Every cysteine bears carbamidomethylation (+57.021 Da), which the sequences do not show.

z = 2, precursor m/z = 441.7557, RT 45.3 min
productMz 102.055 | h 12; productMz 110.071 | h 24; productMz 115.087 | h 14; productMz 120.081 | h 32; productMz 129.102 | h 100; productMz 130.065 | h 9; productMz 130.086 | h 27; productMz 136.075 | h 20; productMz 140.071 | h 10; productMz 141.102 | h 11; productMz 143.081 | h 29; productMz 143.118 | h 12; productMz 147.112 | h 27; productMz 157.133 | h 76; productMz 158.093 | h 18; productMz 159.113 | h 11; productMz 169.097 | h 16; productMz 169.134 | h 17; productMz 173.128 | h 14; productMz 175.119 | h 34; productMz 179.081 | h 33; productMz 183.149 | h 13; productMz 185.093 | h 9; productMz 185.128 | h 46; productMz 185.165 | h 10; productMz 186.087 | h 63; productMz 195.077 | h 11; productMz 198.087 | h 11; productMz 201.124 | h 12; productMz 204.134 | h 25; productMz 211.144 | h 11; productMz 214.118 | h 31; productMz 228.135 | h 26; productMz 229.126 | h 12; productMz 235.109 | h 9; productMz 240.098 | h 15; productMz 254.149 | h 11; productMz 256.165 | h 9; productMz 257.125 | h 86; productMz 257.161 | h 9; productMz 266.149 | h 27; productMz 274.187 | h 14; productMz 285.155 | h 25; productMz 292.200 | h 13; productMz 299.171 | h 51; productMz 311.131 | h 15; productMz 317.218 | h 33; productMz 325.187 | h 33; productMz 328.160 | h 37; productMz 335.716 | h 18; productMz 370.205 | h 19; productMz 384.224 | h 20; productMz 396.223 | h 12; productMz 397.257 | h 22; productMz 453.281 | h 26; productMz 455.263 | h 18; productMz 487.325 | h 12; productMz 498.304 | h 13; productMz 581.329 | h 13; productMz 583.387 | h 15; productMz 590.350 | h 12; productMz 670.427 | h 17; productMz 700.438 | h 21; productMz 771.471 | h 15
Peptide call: no reliable match

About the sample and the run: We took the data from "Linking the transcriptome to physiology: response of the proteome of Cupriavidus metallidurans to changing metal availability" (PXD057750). Sample from Cupriavidus metallidurans CH34. Conditions of this sample: medium: Tris-buffered mineral salt medium with sodium gluconate. Proteolytic enzyme: trypsin. The instrument was Orbitrap Exploris 480, and the fragmentation method was HCD.